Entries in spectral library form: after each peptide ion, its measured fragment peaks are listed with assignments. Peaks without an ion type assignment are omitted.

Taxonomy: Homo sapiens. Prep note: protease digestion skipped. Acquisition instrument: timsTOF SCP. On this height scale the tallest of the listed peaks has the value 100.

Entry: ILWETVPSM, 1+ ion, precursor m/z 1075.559
<peaks>
316.133 | 6 <y3-H2O>
334.145 | 27 <y3>
399.170 | 60 <int WET-H2O>
413.257 | 21 <b3>
417.179 | 28 <int WET>
429.215 | 17 <int LWE>
433.209 | 9 <y4>
514.307 | 8 <a4>
516.246 | 10 <y5-H2O>
530.262 | 25 <int LWET>
542.298 | 22 <b4>
615.348 | 14 <a5>
625.336 | 100 <b5-H2O>
643.347 | 37 <b5>
714.421 | 15 <a6>
724.404 | 49 <b6-H2O>
742.410 | 22 <b6>
1057.559 | 5 <p-H2O>
</peaks>
Match probability: 99%

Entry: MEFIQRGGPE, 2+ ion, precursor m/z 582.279
<peaks>
261.092 | 40 <b2>
378.710 | 20 <y7++>
408.162 | 20 <b3>
515.256 | 32 <y5>
573.765 | 100 <p-NH3++>
626.289 | 17 <y6-NH3>
643.316 | 70 <y6>
756.399 | 80 <y7>
805.411 | 27 <b6>
862.430 | 19 <b7>
903.468 | 63 <y8>
919.435 | 50 <b8>
</peaks>
Match probability: 99%

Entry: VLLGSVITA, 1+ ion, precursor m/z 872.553
<peaks>
244.132 | 5 <int GSV>
357.217 | 24 <int LGSV>
383.270 | 18 <b4>
384.268 | 6 <b4 M+1>
442.300 | 11 <a5>
452.290 | 48 <b5-H2O>
470.300 | 67 <b5>
529.296 | 6 <y6-H2O>
541.375 | 52 <a6>
551.360 | 100 <b6-H2O>
569.370 | 87 <b6>
654.455 | 38 <a7>
664.435 | 27 <b7-H2O>
682.453 | 50 <b7>
765.485 | 9 <b8-H2O>
783.504 | 15 <b8>
854.543 | 7 <p-H2O>
</peaks>
Match probability: 99%

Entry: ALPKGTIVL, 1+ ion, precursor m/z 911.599
<peaks>
226.157 | 9 <int PK>
282.185 | 2 <b3>
283.179 | 4 <int PKG>
339.242 | 2 <int LPK>
384.228 | 8 <int PKGT>
400.261 | 3 <int KGTI>
467.296 | 7 <b5>
497.311 | 40 <int PKGTI>
540.353 | 5 <a6>
550.336 | 7 <b6-H2O>
568.350 | 34 <b6>
596.379 | 63 <int PKGTIV>
613.408 | 2 <y6-NH3>
630.416 | 5 <y6>
653.437 | 10 <a7>
663.421 | 16 <b7-H2O>
681.430 | 34 <b7>
709.461 | 17 <y7-H2O>
727.474 | 100 <y7>
752.500 | 5 <a8>
762.491 | 3 <b8-H2O>
780.501 | 25 <b8>
840.561 | 3 <y8>
893.586 | 6 <p-H2O>
</peaks>
Match probability: 99%

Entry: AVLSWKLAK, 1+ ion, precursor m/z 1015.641
<peaks>
353.223 | 67 <b4-H2O>
371.233 | 7 <b4>
402.214 | 13 <int SWK>
459.328 | 9 <y4>
515.295 | 14 <int LSWK>
529.316 | 12 <a5>
539.298 | 100 <b5-H2O>
557.310 | 39 <b5>
645.411 | 27 <y5>
685.403 | 54 <b6>
732.445 | 70 <y6>
798.489 | 17 <b7>
841.522 | 6 <a8>
845.528 | 52 <y7>
869.520 | 64 <b8>
</peaks>
Match probability: 99%

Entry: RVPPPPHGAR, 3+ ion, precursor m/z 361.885
<peaks>
303.179 | 16 <y3>
317.681 | 4 <y6++>
391.230 | 3 <b7++>
414.729 | 3 <y8++>
419.739 | 4 <b8++>
440.238 | 33 <y4>
450.283 | 5 <b4>
520.264 | 7 <y5-NH3>
537.289 | 100 <y5>
</peaks>
Match probability: 99%